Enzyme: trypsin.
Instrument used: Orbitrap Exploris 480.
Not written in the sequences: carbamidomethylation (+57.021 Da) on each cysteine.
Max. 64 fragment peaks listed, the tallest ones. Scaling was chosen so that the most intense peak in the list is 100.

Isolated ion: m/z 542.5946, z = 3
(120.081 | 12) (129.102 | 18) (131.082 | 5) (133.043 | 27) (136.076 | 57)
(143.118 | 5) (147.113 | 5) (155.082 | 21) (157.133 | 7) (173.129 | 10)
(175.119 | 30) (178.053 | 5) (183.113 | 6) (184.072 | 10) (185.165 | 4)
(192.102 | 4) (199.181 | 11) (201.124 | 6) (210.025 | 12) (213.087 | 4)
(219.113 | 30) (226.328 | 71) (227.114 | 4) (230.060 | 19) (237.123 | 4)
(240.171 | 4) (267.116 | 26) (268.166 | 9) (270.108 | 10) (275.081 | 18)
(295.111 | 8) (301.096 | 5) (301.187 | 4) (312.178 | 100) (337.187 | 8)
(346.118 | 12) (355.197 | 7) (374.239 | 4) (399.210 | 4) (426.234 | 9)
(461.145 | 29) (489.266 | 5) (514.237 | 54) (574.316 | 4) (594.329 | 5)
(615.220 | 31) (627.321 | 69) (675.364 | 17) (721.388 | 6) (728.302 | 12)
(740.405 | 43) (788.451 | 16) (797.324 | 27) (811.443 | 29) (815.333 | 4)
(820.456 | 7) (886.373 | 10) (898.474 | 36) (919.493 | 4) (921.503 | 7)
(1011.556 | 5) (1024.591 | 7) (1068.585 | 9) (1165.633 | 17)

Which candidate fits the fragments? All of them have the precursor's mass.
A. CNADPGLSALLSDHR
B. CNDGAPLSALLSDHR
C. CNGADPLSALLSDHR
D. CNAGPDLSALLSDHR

CNADPGLSALLSDHR, choice A. The b and y ion matches total 17 for A, 13 for B, 13 for C and 14 for D.

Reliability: 99%
Identified fragments: 312.178 [y2], 627.321 [y5], 514.237 [y4], 740.405 [y6], 898.474 [y8], 615.220 [b6], 175.119 [y1], 461.145 [b4], 811.443 [y7], 797.324 [b8-H2O], 133.043 [a1], 155.082 [int PG], 275.081 [b2], 1165.633 [y11], 346.118 [b3], 728.302 [b7], 886.373 [b9], 270.108 [int DPG], 173.129 [int LS-CO], 268.166 [int PGL], 1068.585 [y10], 426.234 [int PGLSA], 355.197 [int PGLS], 183.113 [int LS-H2O], 201.124 [int LS], 1011.556 [y9], 213.087 [int DP], 574.316 [y11-H2O^2+], 815.333 [b8]
Likely also present: YMLSVDNLK [z=2] - 147.113 [y1], 295.111 [b2], 374.239 [y3], 489.266 [y4], 675.364 [y6], 788.451 [y7], 919.493 [y8]